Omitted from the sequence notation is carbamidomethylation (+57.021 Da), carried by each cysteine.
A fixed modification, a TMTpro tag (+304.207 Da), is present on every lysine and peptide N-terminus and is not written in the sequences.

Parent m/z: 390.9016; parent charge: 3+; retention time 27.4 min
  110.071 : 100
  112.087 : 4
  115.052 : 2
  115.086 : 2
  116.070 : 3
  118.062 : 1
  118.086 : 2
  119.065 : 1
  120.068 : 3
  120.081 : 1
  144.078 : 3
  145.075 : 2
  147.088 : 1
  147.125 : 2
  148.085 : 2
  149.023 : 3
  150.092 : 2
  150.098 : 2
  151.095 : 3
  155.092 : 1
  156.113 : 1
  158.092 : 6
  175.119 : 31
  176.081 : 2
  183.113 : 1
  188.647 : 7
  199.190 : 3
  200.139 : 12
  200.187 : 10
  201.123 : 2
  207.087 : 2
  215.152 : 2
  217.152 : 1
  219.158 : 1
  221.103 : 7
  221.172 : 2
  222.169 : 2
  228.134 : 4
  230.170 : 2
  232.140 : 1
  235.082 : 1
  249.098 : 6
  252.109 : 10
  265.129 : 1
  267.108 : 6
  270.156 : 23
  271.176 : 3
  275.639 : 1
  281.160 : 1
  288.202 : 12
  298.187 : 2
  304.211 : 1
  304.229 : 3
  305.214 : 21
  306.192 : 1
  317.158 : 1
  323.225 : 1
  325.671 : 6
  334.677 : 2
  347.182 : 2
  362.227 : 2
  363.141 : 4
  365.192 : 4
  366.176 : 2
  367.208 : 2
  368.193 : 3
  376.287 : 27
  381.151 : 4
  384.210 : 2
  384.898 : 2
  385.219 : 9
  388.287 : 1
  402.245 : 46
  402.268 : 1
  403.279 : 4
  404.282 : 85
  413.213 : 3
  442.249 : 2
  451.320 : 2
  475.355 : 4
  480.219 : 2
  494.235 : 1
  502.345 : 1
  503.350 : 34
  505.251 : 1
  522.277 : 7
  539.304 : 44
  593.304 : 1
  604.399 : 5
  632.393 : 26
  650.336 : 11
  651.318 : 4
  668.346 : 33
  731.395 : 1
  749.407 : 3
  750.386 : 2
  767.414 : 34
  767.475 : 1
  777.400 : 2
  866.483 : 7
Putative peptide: VVEHNIR [very high, 99%]
PTMs: only the fixed ones
Precursor error: -1.0 ppm
Intensity explained: 82%
Backbone bonds with an ion: 6 of 6
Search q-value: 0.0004
From protein: 26S proteasome non-ATPase regulatory subunit 12 (PSMD12, O00232)
Stretches of unproven order: none
Assigned peaks:
ion	m/z
imm H	110.07
imm R-NH3	112.09
y1-NH3	158.09
y1	175.12
int(NI-CO)	200.14
int(NI)	228.13
int(EH-H2O)	249.10
int(HN)	252.11
int(EH)	267.11
y4²⁺	270.16
y2-NH3	271.18
y2	288.20
whole tag	305.21
y5-H2O²⁺	325.67
y5²⁺	334.68
int(EHN-H2O)	363.14
int(HNI)	365.19
int(VEH)	366.18
a1	376.29
int(EHN)	381.15
y6²⁺	384.21
precursor-H2O³⁺	384.90
y3	402.25
b1	404.28
b5²⁺	442.25
a2	475.36
int(VEHN)	480.22
int(EHNI)	494.24
b2	503.35
y4-NH3	522.28
y4	539.30
a3	604.40
b3	632.39
y5-H2O	650.34
y5-NH3	651.32
y5	668.35
y6-H2O	749.41
y6-NH3	750.39
y6	767.41

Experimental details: The sample was obtained from Homo sapiens. The peptides result from digestion with trypsin. Setup: Orbitrap Exploris 480, HCD.